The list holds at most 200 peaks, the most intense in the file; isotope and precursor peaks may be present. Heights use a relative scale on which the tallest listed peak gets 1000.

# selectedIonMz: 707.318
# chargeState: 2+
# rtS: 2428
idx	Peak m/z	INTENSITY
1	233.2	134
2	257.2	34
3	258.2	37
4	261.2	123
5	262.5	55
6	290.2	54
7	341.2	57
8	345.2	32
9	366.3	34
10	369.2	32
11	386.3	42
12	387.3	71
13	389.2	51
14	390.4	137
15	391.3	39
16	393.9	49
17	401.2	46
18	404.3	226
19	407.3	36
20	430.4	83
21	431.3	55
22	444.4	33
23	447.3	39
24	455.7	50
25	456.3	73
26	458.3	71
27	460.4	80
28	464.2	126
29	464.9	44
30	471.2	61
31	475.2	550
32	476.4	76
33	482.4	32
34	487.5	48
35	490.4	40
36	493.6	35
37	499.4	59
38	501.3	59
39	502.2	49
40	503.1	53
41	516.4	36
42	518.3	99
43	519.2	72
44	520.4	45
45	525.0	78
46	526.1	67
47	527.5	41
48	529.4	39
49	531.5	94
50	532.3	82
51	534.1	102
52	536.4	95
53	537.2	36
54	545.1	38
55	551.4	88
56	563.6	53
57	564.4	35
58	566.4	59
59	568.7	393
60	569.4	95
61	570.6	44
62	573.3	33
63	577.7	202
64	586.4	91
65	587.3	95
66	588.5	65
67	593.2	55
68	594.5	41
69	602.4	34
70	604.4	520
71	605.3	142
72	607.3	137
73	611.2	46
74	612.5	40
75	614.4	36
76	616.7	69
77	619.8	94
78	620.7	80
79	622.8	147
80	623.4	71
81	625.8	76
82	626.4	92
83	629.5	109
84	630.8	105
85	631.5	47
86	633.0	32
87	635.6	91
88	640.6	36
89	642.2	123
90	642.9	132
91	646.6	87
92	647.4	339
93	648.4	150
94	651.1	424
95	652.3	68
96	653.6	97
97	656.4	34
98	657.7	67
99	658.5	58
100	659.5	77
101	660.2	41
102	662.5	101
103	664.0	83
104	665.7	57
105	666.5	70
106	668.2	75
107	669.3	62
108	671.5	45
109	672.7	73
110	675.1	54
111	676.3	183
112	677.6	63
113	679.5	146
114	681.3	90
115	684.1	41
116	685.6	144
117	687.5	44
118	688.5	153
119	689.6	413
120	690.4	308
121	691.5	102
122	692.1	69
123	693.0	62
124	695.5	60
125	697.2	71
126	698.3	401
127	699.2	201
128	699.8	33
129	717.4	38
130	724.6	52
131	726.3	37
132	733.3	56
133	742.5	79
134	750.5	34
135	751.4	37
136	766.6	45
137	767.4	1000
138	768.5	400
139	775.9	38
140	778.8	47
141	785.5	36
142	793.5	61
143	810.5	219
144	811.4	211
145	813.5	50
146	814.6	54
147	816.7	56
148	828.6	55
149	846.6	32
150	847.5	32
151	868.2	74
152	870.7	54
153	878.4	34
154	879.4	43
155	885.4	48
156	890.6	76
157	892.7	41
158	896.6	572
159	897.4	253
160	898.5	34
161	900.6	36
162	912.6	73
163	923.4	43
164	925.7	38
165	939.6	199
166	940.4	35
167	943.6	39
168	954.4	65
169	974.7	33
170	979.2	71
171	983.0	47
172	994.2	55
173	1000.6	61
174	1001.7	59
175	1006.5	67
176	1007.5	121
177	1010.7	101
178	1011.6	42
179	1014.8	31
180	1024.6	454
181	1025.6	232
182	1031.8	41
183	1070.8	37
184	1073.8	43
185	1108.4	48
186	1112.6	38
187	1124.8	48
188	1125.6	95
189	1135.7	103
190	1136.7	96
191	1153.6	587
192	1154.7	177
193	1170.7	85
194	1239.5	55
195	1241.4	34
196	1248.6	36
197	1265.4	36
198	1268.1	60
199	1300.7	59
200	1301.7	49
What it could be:
1) IFEQEYEANDR, 99%
Calculated mass: 1412.6208 Da | Observed mass: 1412.621 Da
What each peak is: 767.4 -> y6, 1153.6 -> y9, 896.6 -> y7, 475.2 -> y4, 604.4 -> y5, 1024.6 -> y8, 651.1 -> y10 2+, 698.3 -> p-H2O 2+, 768.5 -> y6 M+1, 647.4 -> b5, 897.4 -> y7 M+1, 1025.6 -> y8 M+1, 404.3 -> y3, 810.5 -> b6, 577.7 -> y9 2+, 939.6 -> b7, 1154.7 -> y9 M+1, 648.4 -> b5 M+1, 605.3 -> y5 M+1, 390.4 -> b3, 233.2 -> a2, 261.2 -> b2, 1007.5 -> y8-NH3, 629.5 -> b5-H2O, 1135.7 -> y9-H2O, 1010.7 -> b8, 518.3 -> b4, 587.3 -> y5-NH3, 586.4 -> y5-H2O, 476.4 -> y4 M+1, 793.5 -> b6-NH3, 1300.7 -> y10, 501.3 -> b4-NH3, 290.2 -> y2, 1301.7 -> y10 M+1, 1011.6 -> b8 M+1, 490.4 -> a4, 391.3 -> b3 M+1, 940.4 -> b7 M+1

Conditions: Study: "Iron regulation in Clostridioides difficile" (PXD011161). Species of origin: Clostridioides difficile 050-P50-2011. Sample conditions: material: cells (cytoplasmic proteome); genotype: wild type; treatment: high iron; dose: 15 µM iron; time: exponential growth phase; medium: Clostridium difficile minimal medium (CDMM). Proteolysis: trypsin. MS/MS on LTQ Orbitrap Elite, fragmentation by CID. Fragment masses are of low resolution, good to about 0.5 m/z.